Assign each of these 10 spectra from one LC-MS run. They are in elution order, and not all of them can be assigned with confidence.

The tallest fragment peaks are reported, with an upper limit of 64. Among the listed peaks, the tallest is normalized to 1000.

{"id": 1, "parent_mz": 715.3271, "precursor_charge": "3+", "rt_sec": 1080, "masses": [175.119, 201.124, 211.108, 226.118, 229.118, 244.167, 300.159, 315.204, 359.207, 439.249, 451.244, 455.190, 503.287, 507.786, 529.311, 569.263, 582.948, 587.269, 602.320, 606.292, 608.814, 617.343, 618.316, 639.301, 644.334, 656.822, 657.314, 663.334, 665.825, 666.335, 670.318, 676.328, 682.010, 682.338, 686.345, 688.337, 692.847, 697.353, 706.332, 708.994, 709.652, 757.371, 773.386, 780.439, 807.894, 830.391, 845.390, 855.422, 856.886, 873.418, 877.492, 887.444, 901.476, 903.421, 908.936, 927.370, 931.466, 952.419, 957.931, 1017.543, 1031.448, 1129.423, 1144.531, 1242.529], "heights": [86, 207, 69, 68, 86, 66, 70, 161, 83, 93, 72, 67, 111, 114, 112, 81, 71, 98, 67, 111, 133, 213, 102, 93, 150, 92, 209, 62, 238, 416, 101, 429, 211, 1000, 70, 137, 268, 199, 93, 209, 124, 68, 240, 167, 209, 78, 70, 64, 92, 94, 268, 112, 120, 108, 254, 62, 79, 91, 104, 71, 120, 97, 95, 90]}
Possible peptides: {"RS(ph)QTSTADSDLKEDGIPSR picked at isotope +1": "long shot, 35%", "RSQTS(ph)TADSDLKEDGIPSR picked at isotope +1": "long shot, 30%", "RSQT(ph)STADSDLKEDGIPSR picked at isotope +1": "long shot, 20%", "RSQTST(ph)ADSDLKEDGIPSR picked at isotope +1": "long shot, 10%"}
Fragment annotation (top candidate):
y1: 175.119
y3: 359.207
y5: 529.311
y6: 644.334
y7: 773.386
y8: 901.476
y8^2: 451.244
y9^2: 507.786
y11^2: 608.814
y12^2: 666.335
b8: 927.370
b10: 1129.423
b11: 1242.529
y12-H2O^2: 657.314
y13-H2O^2: 692.847
b10-H3PO4: 1031.448
b11-H3PO4: 1144.531
precursor-H3PO4^3: 682.338
precursor-H2O^3: 708.994

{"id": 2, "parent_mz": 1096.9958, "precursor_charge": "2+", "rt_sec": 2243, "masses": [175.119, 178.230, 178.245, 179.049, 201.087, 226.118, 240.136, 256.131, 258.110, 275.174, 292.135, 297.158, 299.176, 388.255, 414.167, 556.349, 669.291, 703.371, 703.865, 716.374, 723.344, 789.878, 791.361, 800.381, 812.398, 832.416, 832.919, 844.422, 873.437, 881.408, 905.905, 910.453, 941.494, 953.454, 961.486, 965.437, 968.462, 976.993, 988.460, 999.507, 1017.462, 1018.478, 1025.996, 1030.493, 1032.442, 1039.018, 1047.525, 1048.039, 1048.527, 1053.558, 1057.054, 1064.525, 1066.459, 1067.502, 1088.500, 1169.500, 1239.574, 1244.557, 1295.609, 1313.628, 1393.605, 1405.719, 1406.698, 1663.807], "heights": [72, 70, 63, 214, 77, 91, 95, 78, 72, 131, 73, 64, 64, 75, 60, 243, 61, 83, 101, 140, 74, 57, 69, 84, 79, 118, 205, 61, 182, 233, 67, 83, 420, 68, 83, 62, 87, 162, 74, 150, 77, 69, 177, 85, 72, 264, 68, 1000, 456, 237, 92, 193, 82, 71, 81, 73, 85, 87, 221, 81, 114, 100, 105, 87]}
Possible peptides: {"SSGAEPSALGGGGGS(ph)PGAC(cam)PALGAK": "very likely, 90%"}
PTMs: phosphorylation on S15 and carbamidomethylation on C19 | Termini: one end was not made by the enzyme
Fragment annotation:
y3: 275.174
y4: 388.255
y6: 556.349
y7: 716.374
y9: 844.422
y10: 941.494
y16: 1393.605
y20^2: 881.408
b9: 800.381
y16-H3PO4: 1295.609
y20-H3PO4: 1663.807
y20-H3PO4^2: 832.416
b5-H2O: 414.167
b8-H2O: 669.291
b12-H2O: 953.454
internal-PGA: 226.118
internal-PSA: 256.131
internal-GAE: 258.110
internal-ALGG: 299.176
y20-H3PO4^2 isotope: 832.919

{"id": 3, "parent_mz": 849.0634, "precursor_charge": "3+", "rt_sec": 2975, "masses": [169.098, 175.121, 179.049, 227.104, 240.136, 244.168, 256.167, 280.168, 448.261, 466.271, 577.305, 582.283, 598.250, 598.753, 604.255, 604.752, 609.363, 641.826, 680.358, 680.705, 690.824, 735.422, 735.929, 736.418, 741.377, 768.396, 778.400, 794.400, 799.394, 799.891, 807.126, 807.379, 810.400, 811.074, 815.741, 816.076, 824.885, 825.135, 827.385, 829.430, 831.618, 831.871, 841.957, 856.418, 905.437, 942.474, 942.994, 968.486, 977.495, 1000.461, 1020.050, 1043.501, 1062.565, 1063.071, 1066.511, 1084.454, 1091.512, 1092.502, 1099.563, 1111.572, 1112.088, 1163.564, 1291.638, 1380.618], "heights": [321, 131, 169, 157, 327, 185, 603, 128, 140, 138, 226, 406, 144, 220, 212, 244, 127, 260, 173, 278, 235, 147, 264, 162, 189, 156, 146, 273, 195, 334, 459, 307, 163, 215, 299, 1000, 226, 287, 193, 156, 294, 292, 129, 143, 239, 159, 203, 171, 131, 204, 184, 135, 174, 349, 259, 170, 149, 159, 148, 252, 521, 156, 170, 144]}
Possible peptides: {"S(ph)RSERDVLLDEPPQGLYDAM(ox)R picked at isotope +2": "toss-up, 45%", "SRS(ph)ERDVLLDEPPQGLYDAM(ox)R picked at isotope +2": "long shot, 10%"}
Fragment annotation (top candidate):
y1: 175.121
y9: 1066.511
y10: 1163.564
y10^2: 582.283
b11: 1380.618
b11^2: 690.824
y10-CH4SO: 1099.563
b10-H3PO4^2: 577.305
b11-H3PO4^2: 641.826
precursor-H3PO4^3: 815.741
precursor-H3PO4^3 isotope: 816.076

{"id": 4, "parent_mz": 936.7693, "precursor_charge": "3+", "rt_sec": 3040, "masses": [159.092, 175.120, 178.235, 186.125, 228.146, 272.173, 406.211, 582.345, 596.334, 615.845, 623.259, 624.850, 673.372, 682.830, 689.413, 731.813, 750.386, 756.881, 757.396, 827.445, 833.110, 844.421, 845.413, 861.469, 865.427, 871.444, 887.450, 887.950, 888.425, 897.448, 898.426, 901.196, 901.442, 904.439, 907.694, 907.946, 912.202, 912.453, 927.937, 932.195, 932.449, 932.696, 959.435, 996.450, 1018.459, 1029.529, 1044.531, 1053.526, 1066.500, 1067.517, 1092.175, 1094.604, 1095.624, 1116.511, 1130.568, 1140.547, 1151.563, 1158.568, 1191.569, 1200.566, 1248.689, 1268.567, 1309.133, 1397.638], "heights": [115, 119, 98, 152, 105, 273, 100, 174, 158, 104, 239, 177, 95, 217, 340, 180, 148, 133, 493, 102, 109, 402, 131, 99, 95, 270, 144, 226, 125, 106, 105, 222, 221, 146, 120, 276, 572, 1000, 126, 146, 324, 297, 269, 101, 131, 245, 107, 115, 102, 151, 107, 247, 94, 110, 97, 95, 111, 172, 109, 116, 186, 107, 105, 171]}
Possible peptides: {"RAPPGPLPPAAS(ph)PGPPAAS(ph)PPAAPSS(ph)PR": "likely, 80%", "RAPPGPLPPAAS(ph)PGPPAAS(ph)PPAAPS(ph)SPR": "long shot, 10%"}
Fragment annotation (top candidate):
y1: 175.120
y2: 272.173
y5: 623.259
y9: 959.435
y14^2: 731.813
b2: 228.146
b7: 689.413
y9-H3PO4: 861.469
y14-H3PO4^2: 682.830
b13-H3PO4^2: 596.334
b14-H3PO4: 1248.689
b14-H3PO4^2: 624.850
b15-H3PO4^2: 673.372
b23-H3PO4^2: 1044.531

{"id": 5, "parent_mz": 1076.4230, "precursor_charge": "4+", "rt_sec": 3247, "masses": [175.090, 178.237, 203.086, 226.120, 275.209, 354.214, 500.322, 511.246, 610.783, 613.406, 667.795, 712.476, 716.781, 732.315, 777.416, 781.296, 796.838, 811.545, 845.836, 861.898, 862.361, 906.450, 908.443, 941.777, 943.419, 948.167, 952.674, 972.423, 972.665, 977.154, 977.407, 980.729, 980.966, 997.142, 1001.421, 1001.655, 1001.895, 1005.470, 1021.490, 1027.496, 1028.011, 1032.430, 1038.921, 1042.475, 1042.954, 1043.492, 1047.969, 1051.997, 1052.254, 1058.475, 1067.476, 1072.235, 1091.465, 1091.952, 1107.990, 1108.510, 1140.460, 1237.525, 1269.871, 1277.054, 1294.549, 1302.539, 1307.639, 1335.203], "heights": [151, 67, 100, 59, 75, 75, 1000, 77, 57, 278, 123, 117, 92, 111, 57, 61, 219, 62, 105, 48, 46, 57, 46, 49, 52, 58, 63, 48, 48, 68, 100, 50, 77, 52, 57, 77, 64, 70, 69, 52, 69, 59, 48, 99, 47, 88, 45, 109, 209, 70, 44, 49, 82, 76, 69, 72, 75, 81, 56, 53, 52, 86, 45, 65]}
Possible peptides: {"MAPPPKEVEEDS(ph)EDEEMSEDEDDS(ph)S(ph)GEEEVVIPQKK": "long shot, 20%", "MAPPPKEVEEDS(ph)EDEEMS(ph)EDEDDS(ph)SGEEEVVIPQKK": "long shot, 15%", "MAPPPKEVEEDS(ph)EDEEMS(ph)EDEDDSS(ph)GEEEVVIPQKK": "long shot, 15%"}
Fragment annotation (top candidate):
y2: 275.209
y4: 500.322
y5: 613.406
y6: 712.476
y7: 811.545
y19^2: 1140.460
b2: 203.086
y19-H3PO4^2: 1091.465
a2: 175.090
internal-PQK: 354.214

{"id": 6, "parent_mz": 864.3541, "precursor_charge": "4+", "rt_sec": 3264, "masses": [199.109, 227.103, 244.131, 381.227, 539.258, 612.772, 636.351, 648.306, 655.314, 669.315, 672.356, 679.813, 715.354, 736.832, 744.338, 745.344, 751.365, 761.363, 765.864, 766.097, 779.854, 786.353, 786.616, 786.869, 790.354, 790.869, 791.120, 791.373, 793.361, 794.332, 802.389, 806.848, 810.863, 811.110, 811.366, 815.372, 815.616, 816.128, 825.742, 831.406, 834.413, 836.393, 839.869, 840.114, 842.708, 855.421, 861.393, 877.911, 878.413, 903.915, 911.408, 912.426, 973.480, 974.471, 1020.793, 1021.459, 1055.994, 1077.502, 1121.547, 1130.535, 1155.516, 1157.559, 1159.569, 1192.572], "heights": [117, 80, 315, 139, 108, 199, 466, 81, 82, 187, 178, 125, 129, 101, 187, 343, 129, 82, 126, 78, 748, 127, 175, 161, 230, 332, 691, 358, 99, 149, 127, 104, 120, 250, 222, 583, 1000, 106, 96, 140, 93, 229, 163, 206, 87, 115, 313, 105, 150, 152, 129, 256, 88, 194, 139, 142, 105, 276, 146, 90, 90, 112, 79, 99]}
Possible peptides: {"TPSELHNDNFS(ph)LS(ph)T(ph)IAEGSHPNDDPSAPHK": "toss-up, 45%", "TPS(ph)ELHNDNFSLS(ph)T(ph)IAEGSHPNDDPSAPHK": "long shot, 15%", "T(ph)PSELHNDNFSLS(ph)T(ph)IAEGSHPNDDPSAPHK": "long shot, 10%", "TPS(ph)ELHNDNFS(ph)LST(ph)IAEGSHPNDDPSAPHK": "long shot, 5%"}
Fragment annotation (top candidate):
y3: 381.227
y6: 636.351
y10: 1077.502
y10^2: 539.258
y13^2: 679.813
y14^2: 744.338
y15^2: 779.854
y16^2: 836.393
b2: 199.109
b10: 1155.516
y17-H3PO4^2: 877.911
b7-H2O: 761.363
b11-H3PO4^2: 612.772
b12-H3PO4^2: 669.315
y17-H3PO4^2 isotope: 878.413

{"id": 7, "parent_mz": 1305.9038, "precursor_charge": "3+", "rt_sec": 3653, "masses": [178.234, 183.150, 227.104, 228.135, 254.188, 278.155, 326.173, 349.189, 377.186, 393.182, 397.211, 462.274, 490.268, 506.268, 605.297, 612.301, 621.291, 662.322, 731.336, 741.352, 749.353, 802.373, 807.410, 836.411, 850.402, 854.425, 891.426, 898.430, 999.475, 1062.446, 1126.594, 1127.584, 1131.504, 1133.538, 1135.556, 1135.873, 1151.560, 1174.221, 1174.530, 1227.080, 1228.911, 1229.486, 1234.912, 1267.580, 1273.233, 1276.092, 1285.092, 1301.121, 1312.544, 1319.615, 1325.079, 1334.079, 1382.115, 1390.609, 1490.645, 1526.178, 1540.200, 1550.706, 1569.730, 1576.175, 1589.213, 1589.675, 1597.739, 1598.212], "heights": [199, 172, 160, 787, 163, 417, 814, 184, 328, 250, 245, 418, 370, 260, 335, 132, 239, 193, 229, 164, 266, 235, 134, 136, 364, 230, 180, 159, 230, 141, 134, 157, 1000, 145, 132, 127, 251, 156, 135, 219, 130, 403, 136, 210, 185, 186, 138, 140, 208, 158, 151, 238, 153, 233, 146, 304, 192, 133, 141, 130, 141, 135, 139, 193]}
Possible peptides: {"EPAPLN(deam)GS(ph)AAELPATKEENQTGPTTTPS(ph)DTQDLDMK": "toss-up, 60%", "EPAPLNGSAAELPATKEENQTGPTTT(ph)PS(ph)DTQDLDMK picked at isotope +1": "long shot, 10%", "EPAPLNGSAAELPATKEENQTGPT(ph)TTPS(ph)DTQDLDMK picked at isotope +1": "long shot, 10%", "EPAPLNGSAAELPATKEENQT(ph)GPTTTPS(ph)DTQDLDMK picked at isotope +1": "long shot, 5%"}
Fragment annotation (top candidate):
y2: 278.155
y3: 393.182
y4: 506.268
y5: 621.291
y6: 749.353
y7: 850.402
y10: 1229.486
b2: 227.104
y6-H2O: 731.336
y10-H3PO4: 1131.504
y24-H2O^2: 1334.079
y28-H2O^2: 1526.178
y30-H3PO4^2: 1598.212
b4-H2O: 377.186
b5-H2O: 490.268
b6-H2O: 605.297
b7-H2O: 662.322
b10-H3PO4: 891.426
precursor-H3PO4^3: 1273.233
internal-PLN(deam): 326.173
internal-APLN(deam): 397.211

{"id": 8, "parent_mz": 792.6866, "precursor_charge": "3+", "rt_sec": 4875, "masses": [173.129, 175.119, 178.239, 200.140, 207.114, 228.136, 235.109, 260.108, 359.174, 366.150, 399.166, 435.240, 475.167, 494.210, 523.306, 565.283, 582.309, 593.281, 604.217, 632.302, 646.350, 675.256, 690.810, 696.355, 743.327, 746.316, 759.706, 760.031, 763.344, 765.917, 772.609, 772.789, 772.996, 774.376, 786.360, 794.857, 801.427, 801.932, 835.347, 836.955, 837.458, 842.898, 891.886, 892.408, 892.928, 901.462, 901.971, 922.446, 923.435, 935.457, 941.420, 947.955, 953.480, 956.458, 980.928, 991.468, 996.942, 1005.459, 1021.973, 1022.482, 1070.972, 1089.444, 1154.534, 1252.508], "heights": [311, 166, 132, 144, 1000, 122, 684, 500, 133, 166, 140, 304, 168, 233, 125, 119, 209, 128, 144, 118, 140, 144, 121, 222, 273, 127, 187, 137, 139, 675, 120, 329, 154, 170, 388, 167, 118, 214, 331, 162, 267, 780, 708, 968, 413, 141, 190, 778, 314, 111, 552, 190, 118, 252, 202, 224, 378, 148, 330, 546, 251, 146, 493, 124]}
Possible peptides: {"SFMQVLC(cam)EKYS(ph)PENFPYR picked at isotope +1": "near certain, 99%"}
PTMs: carbamidomethylation on C7 and phosphorylation on S11
Fragment annotation:
y1: 175.119
y3: 435.240
y4: 582.309
y5: 696.355
y7: 922.446
y8: 1089.444
y9: 1252.508
y10^2: 690.810
y12^2: 835.347
y13^2: 891.886
y14^2: 941.420
y15^2: 1005.459
y16^2: 1070.972
y17^3: 763.344
b2: 235.109
b3: 366.150
b4: 494.210
b5: 593.281
y4-NH3: 565.283
y8-H3PO4: 991.468
y9-H3PO4: 1154.534
y11-H2O^2: 746.316
y12-H3PO4^2: 786.360
y13-H3PO4^2: 842.898
y15-H3PO4^2: 956.458
y15-NH3^2: 996.942
y16-H3PO4^2: 1021.973
a2: 207.114
internal-QV-CO: 200.140
internal-QV: 228.136
internal-MQ: 260.108
internal-MQV: 359.174
y16-H3PO4^2 isotope: 1022.482

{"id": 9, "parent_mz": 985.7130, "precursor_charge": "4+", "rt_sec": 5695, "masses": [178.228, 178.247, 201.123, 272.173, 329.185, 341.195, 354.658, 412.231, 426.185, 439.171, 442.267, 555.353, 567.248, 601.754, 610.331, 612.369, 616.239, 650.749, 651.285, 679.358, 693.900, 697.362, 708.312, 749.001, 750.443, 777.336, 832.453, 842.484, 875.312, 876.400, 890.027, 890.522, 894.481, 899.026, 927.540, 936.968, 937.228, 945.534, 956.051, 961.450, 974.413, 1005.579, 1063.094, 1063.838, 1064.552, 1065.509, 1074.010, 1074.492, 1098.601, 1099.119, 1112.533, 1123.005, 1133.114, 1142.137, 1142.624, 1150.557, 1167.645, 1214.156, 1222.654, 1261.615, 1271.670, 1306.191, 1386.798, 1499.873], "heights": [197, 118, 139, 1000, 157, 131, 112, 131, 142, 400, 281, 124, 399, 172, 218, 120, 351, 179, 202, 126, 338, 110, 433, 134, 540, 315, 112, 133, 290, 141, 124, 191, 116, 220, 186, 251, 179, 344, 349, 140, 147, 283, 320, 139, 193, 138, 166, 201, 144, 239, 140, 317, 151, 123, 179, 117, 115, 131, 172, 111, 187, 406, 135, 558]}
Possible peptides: {"LSLQLPILHHAYLPSIGGVDASC(cam)VS(ph)PC(cam)VS(ph)PTAS(ph)PR": "near certain, 98%"}
PTMs: carbamidomethylation on C23, phosphorylation on S25, carbamidomethylation on C27, phosphorylation on S29 and phosphorylation on S33
Fragment annotation:
y2: 272.173
y3: 439.171
y6: 708.312
y6^2: 354.658
y7: 875.312
y10^2: 616.239
b2: 201.123
b4: 442.267
b5: 555.353
b11^2: 612.369
b12: 1386.798
b12^2: 693.900
b13: 1499.873
b13^2: 750.443
b15^2: 842.484
b16^2: 899.026
b17^2: 927.540
b18^2: 956.051
b19^2: 1005.579
b20^2: 1063.094
b21^2: 1098.601
b22^2: 1142.137
b24^2: 1271.670
y3-H3PO4: 341.195
y4-H3PO4: 412.231
y6-H3PO4: 610.331
y7-H3PO4: 777.336
y8-H3PO4: 876.400
y10-H3PO4^2: 567.248
y11-H3PO4^2: 650.749
b16-H2O^2: 890.027
b16-NH3^2: 890.522
b22-H2O^2: 1133.114
b25-H3PO4^2: 1306.191
internal-SLQ: 329.185

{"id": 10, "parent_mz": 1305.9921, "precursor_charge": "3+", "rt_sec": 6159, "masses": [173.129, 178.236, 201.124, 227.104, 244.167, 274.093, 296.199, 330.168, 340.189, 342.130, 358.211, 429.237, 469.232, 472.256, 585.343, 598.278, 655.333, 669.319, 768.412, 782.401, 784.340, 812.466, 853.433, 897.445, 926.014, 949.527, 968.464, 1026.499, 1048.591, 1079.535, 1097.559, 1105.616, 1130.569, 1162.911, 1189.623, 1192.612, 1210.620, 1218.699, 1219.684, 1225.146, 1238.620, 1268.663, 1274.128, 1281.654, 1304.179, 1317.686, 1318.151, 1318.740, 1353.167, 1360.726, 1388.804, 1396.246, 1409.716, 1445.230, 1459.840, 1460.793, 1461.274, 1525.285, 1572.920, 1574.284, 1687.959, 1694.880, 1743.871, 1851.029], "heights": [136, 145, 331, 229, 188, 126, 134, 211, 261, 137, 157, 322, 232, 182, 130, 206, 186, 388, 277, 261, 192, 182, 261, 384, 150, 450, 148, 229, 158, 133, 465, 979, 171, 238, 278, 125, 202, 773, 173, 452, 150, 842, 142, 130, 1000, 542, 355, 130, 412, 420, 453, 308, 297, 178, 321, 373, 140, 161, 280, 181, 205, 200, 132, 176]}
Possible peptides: {"VTLDPELEEALASAS(ph)DTELYDLAAVLGVHNLLNNPK picked at isotope +1": "toss-up, 55%", "VTLDPELEEALASASDT(ph)ELYDLAAVLGVHNLLNNPK picked at isotope +1": "toss-up, 40%"}
Fragment annotation (top candidate):
y2: 244.167
y3: 358.211
y4: 472.256
y5: 585.343
y7: 812.466
y8: 949.527
y9: 1048.591
y10: 1105.616
y11: 1218.699
y13: 1388.804
y14: 1459.840
y15: 1572.920
y16: 1687.959
y17: 1851.029
y17^2: 926.014
y22^2: 1238.620
y23^2: 1274.128
y25^2: 1353.167
y26^2: 1409.716
y27^2: 1445.230
y29^2: 1574.284
y32^2: 1743.871
b2: 201.124
b4: 429.237
b6: 655.333
b7: 768.412
b8: 897.445
b9: 1026.499
b11: 1210.620
b12: 1281.654
y22-H3PO4^2: 1189.623
y23-H3PO4^2: 1225.146
y24-H3PO4^2: 1268.663
y25-H3PO4^2: 1304.179
y26-H3PO4^2: 1360.726
y27-H3PO4^2: 1396.246
y29-H3PO4^2: 1525.285
y32-H3PO4^2: 1694.880
b3-H2O: 296.199
b10-H2O: 1079.535
b11-H2O: 1192.612
a2: 173.129
internal-PE: 227.104
internal-TLD: 330.168
internal-PEL: 340.189
internal-DPE: 342.130
internal-PELE: 469.232
internal-PELEE: 598.278

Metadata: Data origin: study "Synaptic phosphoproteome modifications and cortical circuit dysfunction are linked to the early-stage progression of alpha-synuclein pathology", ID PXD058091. Derived from Mus musculus. Conditions of this sample: strain: C57; material: sensorimotor cortex homogenate; treatment: alpha-synuclein preformed fibrils; time: 3 months post-injection; extract: phosphopeptide enrichment (PolyMAC). Cleaved with trypsin. Measured on Orbitrap Fusion Lumos (HCD).